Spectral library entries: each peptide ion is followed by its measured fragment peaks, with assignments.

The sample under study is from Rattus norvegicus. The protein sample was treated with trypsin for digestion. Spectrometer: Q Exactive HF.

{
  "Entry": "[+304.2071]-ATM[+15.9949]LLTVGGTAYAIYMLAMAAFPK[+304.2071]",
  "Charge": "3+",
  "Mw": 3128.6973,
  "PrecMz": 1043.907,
  "peakList": [[120.081, 447, "Imm-F"], [136.076, 592, "Imm-Y"], [138.055, 1413], [168.065, 485], [186.076, 382], [204.087, 1114], [274.092, 694], [305.214, 555, "whole tag"], [348.257, 715, "a1"], [451.320, 1792, "y1"], [532.341, 449], [548.373, 9564, "y2"], [679.409, 606], [695.441, 2820, "y3"], [737.419, 539, "b4"], [750.449, 1108], [766.478, 2126, "y4"], [837.515, 1525, "y5"], [850.502, 2463, "b5"], [869.520, 542], [897.514, 2041], [933.540, 1290, "b6-H2O"], [951.550, 2279, "b6"], [968.552, 815, "y6"], [1016.589, 615], [1032.608, 2812, "b7-H2O"], [1039.593, 467, "y7"], [1050.618, 2710, "b7"], [1107.640, 1588, "b8"], [1164.660, 997, "b9"], [1247.701, 1701, "b10-H2O"], [1265.709, 2240, "b10"], [1318.735, 9999, "b11-H2O"], [1336.745, 2218, "b11"], [1481.800, 677, "b12-H2O"], [1499.809, 3947, "b12"], [1552.839, 1235, "b13-H2O"], [1570.846, 6821, "b13"], [1683.929, 3681, "b14"], [1846.993, 1363, "b15"]]
}
P(correct): 99%

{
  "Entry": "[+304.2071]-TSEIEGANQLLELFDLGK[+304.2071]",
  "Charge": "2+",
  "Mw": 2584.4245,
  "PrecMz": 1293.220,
  "peakList": [[230.170, 1124], [233.180, 743], [305.214, 1072, "whole tag"], [406.262, 1540, "b1"], [451.319, 2196, "y1"], [493.294, 679, "b2"], [508.341, 4299, "y2"], [552.367, 731], [594.342, 608, "a3"], [621.425, 4567, "y3"], [622.336, 3610, "b3"], [707.424, 669, "a4"], [708.458, 711], [735.420, 2920, "b4"], [736.453, 2973, "y4"], [864.462, 4204, "b5"], [883.520, 3479, "y5"], [921.484, 2031, "b6"], [964.525, 652, "a7"], [992.521, 2978, "b7"], [996.604, 3110, "y6"], [1039.536, 660], [1106.563, 2151, "b8"], [1125.647, 2756, "y7"], [1186.605, 1340], [1206.625, 579, "a9"], [1234.622, 4465, "b9"], [1238.732, 2429, "y8"], [1299.691, 751], [1347.706, 3725, "b10"], [1351.815, 1240, "y9"], [1460.789, 2107, "b11"], [1589.833, 2143, "b12"], [1593.916, 792, "y11"], [1702.919, 1021, "b13"], [1721.974, 929, "y13"], [1965.011, 756, "b15"], [2424.295, 573], [2567.412, 2683], [2584.428, 9999]]
}
P(correct): 99%